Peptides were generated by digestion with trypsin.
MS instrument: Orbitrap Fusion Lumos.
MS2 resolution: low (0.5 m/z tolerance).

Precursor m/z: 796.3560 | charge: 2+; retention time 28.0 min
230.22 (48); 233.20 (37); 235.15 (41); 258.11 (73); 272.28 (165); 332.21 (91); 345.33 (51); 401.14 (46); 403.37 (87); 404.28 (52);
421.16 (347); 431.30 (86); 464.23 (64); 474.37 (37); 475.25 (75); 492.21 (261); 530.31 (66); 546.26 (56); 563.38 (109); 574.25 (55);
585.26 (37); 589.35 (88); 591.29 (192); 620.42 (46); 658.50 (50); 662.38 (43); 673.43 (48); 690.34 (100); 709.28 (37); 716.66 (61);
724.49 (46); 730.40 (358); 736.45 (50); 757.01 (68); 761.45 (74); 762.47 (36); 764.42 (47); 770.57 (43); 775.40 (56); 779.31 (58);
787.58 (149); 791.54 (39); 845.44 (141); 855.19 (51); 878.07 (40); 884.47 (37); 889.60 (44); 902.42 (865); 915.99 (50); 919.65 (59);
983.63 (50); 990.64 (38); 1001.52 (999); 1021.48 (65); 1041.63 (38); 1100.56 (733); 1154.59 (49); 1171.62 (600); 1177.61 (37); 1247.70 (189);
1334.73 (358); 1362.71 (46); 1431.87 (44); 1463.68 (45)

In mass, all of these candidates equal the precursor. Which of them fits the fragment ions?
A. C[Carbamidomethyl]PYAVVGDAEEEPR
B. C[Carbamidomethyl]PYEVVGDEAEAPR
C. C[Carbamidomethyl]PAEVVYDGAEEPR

Answer: A
Matched fragment ions of the b and y series: 17 for A, 8 for B and 8 for C.

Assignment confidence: 99%
Fragment assignments: a2 = 230.22, b2 = 258.11, y2 = 272.28, y3 = 401.14, b3-H2O = 403.37, b3 = 421.16, a4 = 464.23, b4-H2O = 474.37, b4-NH3 = 475.25, b4 = 492.21, y4 = 530.31, a5 = 563.38, b5-NH3 = 574.25, b5 = 591.29, a6 = 662.38, b6 = 690.34, y6 = 730.40, precursor-H2O 2+ = 787.58, y7 = 845.44, y8-H2O = 884.47, y8 = 902.42, y9-H2O = 983.63, y9 = 1001.52, y10 = 1100.56, y11-NH3 = 1154.59, y11 = 1171.62, y12 = 1334.73